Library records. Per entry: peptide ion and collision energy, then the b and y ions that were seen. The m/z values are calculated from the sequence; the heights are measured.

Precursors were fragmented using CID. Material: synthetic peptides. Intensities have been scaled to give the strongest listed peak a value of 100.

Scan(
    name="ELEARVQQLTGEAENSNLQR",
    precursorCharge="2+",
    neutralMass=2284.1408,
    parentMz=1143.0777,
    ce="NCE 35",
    mass=[530.305, 599.315, 617.337, 731.379, 826.442, 843.924, 860.422, 931.459, 935.451, 954.500, 957.493, 1022.014, 1060.502, 1067.584, 1078.556, 1117.523, 1168.632, 1218.571, 1225.654, 1331.655, 1354.696, 1425.733, 1459.714, 1554.776, 1587.772, 1668.819, 1686.841, 1869.894, 1982.978],
    height=[1, 4, 3, 22, 4, 3, 3, 29, 1, 4, 100, 3, 4, 6, 35, 12, 3, 14, 1, 7, 17, 3, 6, 14, 4, 4, 6, 1, 1],
    assignment=["y4", "b5", "y5", "y6", "b7", "y15^2", "y7", "y8", "b17^2", "b8", "y17^2", "y18^2", "y9", "b9", "y19^2", "y10", "b10", "y11", "b11", "y12", "b12", "b13", "y13", "b14", "y14", "b15", "y15", "b17", "b18"]
)

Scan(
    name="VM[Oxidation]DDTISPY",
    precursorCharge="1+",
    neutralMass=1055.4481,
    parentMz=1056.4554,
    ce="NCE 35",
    mass=[362.138, 366.166, 477.165, 479.250, 578.213, 580.298, 691.297, 695.325, 778.329, 810.352, 875.382],
    height=[7, 6, 23, 5, 12, 1, 100, 2, 98, 2, 12],
    assignment=["b3", "y3", "b4", "y4", "b5", "y5", "b6", "y6", "b7", "y7", "b8"]
)

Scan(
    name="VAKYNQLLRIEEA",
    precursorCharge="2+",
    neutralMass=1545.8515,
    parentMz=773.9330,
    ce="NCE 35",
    mass=[299.208, 461.224, 462.271, 543.825, 576.314, 600.367, 617.325, 664.888, 688.880, 704.373, 724.399, 729.409, 730.409, 817.457, 843.493, 930.541, 971.552, 1085.595, 1086.642, 1199.726, 1248.658, 1328.769, 1376.753],
    height=[3, 3, 11, 11, 4, 16, 36, 63, 69, 5, 19, 100, 27, 5, 12, 17, 9, 25, 29, 9, 27, 5, 1],
    assignment=["b3", "y4", "b4", "b9^2", "b5", "b10^2", "y5", "b11^2", "y11^2", "b6", "y12^2", "b12^2", "y6", "b7", "y7", "b8", "y8", "y9", "b9", "b10", "y10", "b11", "y11"]
)

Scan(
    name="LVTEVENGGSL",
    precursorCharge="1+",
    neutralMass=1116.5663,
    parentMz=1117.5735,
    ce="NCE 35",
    mass=[443.250, 447.220, 542.318, 576.262, 671.361, 675.331, 785.404, 804.373, 842.425, 899.447, 905.421, 986.479, 1004.490],
    height=[9, 5, 20, 30, 41, 22, 42, 10, 47, 42, 44, 100, 8],
    assignment=["b4", "y5", "b5", "y6", "b6", "y7", "b7", "y8", "b8", "b9", "y9", "b10", "y10"]
)

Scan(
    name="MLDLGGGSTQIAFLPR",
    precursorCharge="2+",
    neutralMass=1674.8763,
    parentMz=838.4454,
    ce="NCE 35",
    mass=[245.132, 272.172, 360.159, 385.256, 473.243, 516.795, 530.264, 532.324, 573.817, 587.286, 602.328, 603.361, 644.307, 658.870, 716.445, 731.339, 772.925, 844.504, 945.552, 960.445, 1032.584, 1073.530, 1089.605, 1144.567, 1146.627, 1203.648, 1291.635, 1316.732, 1404.719, 1431.759, 1501.772],
    height=[3, 48, 32, 83, 13, 4, 11, 71, 3, 8, 5, 100, 13, 21, 51, 17, 9, 17, 34, 17, 26, 42, 32, 32, 62, 86, 58, 9, 45, 7, 2],
    assignment=["b2", "y2", "b3", "y3", "b4", "y9^2", "b5", "y4", "y11^2", "b6", "y12^2", "y5", "b7", "y13^2", "y6", "b8", "y15^2", "y7", "y8", "b10", "y9", "b11", "y10", "b12", "y11", "y12", "b13", "y13", "b14", "y14", "b15"]
)

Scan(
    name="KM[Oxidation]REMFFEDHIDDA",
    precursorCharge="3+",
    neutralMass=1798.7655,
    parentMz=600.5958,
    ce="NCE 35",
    mass=[205.082, 320.109, 420.199, 433.193, 481.199, 493.733, 558.254, 561.281, 570.252, 615.768, 684.297, 685.279, 740.839, 798.353, 814.321, 836.343, 839.390, 855.866, 961.390],
    height=[6, 10, 10, 6, 6, 19, 13, 3, 6, 10, 100, 39, 94, 42, 10, 29, 3, 19, 13],
    assignment=["y2", "y3", "b6^2", "y4", "y8^2", "b7^2", "b8^2", "b4", "y5", "b9^2", "b10^2", "y6", "b11^2", "b12^2", "y7", "y13^2", "b6", "b13^2", "y8"]
)

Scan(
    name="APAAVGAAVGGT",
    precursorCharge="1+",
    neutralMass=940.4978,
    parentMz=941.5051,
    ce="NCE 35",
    mass=[311.171, 410.240, 467.261, 532.273, 538.298, 609.336, 631.341, 702.378, 708.404, 765.425, 773.415, 822.447],
    height=[2, 4, 8, 4, 20, 45, 5, 5, 100, 33, 1, 32],
    assignment=["b4", "b5", "b6", "y7", "b7", "b8", "y8", "y9", "b9", "b10", "y10", "b11"]
)

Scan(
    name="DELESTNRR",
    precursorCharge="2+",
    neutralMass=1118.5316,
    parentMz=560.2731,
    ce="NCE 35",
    mass=[175.119, 245.077, 317.175, 358.161, 381.696, 438.238, 487.203, 502.760, 546.311, 633.343, 945.427],
    height=[3, 10, 25, 4, 2, 46, 3, 100, 1, 2, 4],
    assignment=["y1", "b2", "y5^2", "b3", "y6^2", "y7^2", "b4", "y8^2", "y4", "y5", "b8"]
)

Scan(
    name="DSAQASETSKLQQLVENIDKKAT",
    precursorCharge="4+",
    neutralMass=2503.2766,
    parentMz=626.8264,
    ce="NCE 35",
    mass=[203.066, 274.103, 395.227, 402.162, 447.293, 473.199, 503.228, 509.282, 543.317, 560.231, 562.320, 565.824, 606.011, 649.025, 675.404, 678.036, 687.828, 689.274, 693.883, 701.715, 729.369, 744.370, 750.425, 768.080, 772.068, 789.446, 790.321, 793.905, 797.091],
    height=[2, 2, 1, 2, 2, 4, 1, 3, 3, 6, 3, 5, 16, 24, 1, 78, 19, 3, 4, 100, 2, 44, 4, 83, 3, 2, 10, 1, 6],
    assignment=["b2", "b3", "y7^2", "b4", "y4", "b5", "b10^2", "y9^2", "y14^3", "b6", "y5", "y10^2", "y16^3", "y17^3", "y6", "y18^3", "b13^2", "b7", "y12^2", "y19^3", "b20^3", "b14^2", "y13^2", "y21^3", "b21^3", "y7", "b8", "b15^2", "y22^3"]
)

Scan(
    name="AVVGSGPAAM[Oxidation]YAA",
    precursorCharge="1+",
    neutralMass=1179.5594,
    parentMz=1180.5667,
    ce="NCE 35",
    mass=[471.191, 542.228, 568.309, 639.346, 710.318, 767.339, 854.371, 857.419, 911.393, 1010.461, 1020.482, 1091.519],
    height=[2, 3, 1, 4, 48, 43, 16, 33, 78, 74, 55, 100],
    assignment=["y4", "y5", "b7", "b8", "y7", "y8", "y9", "b10", "y10", "y11", "b11", "b12"]
)